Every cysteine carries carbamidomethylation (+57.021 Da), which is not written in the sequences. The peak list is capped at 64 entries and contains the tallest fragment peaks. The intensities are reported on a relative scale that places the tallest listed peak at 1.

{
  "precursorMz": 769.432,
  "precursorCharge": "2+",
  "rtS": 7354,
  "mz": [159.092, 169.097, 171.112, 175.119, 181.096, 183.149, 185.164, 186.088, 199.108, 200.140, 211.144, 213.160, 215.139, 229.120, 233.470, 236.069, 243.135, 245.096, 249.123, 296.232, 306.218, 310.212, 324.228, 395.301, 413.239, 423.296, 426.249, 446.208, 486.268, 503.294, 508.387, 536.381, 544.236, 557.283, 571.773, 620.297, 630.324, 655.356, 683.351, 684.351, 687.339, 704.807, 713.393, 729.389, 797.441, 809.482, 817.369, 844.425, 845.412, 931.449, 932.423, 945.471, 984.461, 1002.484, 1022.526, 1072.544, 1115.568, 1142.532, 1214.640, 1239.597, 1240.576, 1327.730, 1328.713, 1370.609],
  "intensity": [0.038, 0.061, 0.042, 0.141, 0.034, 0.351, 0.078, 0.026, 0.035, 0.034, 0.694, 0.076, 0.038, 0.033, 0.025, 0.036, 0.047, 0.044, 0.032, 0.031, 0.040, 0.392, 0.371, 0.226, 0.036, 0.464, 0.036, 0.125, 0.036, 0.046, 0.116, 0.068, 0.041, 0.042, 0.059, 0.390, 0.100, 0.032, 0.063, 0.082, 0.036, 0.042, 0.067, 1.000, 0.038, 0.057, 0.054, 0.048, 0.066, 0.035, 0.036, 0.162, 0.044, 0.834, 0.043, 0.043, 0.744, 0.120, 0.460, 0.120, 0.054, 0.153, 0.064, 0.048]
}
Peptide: LPIVLGTDPENTIR (0.99)
Elemental formula: C68H116N18O22
Theoretical neutral mass: 1536.8512 Da
Intensity explained: 74%
Cleavages seen: 9 of 13
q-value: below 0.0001
Organism: Aquifex aeolicus
Assignments: 171.112 [int. LG] | 175.119 [y1] | 183.149 [a2] | 185.164 [int. IV-CO] | 211.144 [b2] | 213.160 [int. IV] | 215.139 [int. TI] | 296.232 [a3] | 306.218 [b3-H2O] | 310.212 [int. PIV] | 324.228 [b3] | 395.301 [a4] | 423.296 [b4] | 486.268 [y4-NH3] | 503.294 [y4] | 508.387 [a5] | 536.381 [b5] | 655.356 [y12-H2O++] | 729.389 [y6] | 809.482 [b8] | 844.425 [y7] | 945.471 [y8] | 1002.484 [y9] | 1115.568 [y10] | 1214.640 [y11] | 1327.730 [y12]

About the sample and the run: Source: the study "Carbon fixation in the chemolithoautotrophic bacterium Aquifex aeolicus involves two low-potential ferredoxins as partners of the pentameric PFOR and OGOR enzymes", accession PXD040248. Organism: Aquifex aeolicus. The sample: strain: VF5; material: cells; medium: SME mineral medium with thiosulfate under H2/CO2; time: late exponential phase; extract: total protein extract (5% SDS), S-Trap digestion. Peptides were produced with trypsin as the protease. Precursors were fragmented using HCD; instrument: Q Exactive.